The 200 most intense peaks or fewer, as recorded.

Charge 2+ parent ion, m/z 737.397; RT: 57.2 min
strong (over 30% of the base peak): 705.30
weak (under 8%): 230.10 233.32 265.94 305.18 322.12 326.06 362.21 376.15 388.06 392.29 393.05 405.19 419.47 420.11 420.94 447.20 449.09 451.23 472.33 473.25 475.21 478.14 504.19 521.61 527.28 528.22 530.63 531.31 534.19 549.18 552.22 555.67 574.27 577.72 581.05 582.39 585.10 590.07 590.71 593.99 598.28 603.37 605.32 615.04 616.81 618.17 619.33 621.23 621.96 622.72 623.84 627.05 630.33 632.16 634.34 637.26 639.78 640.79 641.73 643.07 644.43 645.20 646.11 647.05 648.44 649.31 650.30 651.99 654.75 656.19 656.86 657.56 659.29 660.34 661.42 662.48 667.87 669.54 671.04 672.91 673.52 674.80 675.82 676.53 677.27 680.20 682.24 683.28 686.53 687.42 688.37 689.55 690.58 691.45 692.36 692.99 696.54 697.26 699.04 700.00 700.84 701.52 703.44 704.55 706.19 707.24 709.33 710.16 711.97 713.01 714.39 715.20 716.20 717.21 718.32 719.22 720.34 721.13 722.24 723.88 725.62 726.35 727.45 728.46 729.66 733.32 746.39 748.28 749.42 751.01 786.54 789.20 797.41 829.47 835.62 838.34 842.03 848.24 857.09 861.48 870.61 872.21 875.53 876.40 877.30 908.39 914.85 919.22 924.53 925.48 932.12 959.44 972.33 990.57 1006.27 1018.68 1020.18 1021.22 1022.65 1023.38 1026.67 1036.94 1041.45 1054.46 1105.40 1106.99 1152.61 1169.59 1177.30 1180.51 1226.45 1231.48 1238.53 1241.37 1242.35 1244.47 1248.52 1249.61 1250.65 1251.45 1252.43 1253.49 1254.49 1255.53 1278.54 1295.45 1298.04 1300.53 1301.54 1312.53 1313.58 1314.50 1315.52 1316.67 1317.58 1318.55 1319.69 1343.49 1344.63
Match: (tmtpro)-DEQAQM(ox)K(tmtpro) (prob. 90%)
Modified residues: a TMTpro tag on the N-terminus, oxidation on M6 and a TMTpro tag on K7; Chemical formula: C49[13C]14H106N12[15N]4O21S; Theoretical neutral mass: 1472.7790 Da; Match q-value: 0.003; Taxon: Homo sapiens; Precursor neutral mass: 1472.779 Da; Order not shown by the fragments: E2-K7
Ion assignments: 420.11 = b1, 420.94 = b1 iso1, 728.46 = precursor-H2O^2, 1054.46 = y6

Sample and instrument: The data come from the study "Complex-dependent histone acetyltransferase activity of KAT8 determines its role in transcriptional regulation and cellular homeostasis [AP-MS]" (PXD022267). organism=Homo sapiens. Experimental condition: strain: THP-1; material: cells, anti-FLAG immunoprecipitate; treatment: anti-FLAG pull-down; mixed bait: parental, FLAG-KANSL2, FLAG-KANSL3, FLAG-KAT8. Digestion of the proteins employed trypsin. For these measurements the instrument was Orbitrap Fusion Lumos and fragmentation was done by CID. The fragment scans are low resolution (about ±0.5 m/z).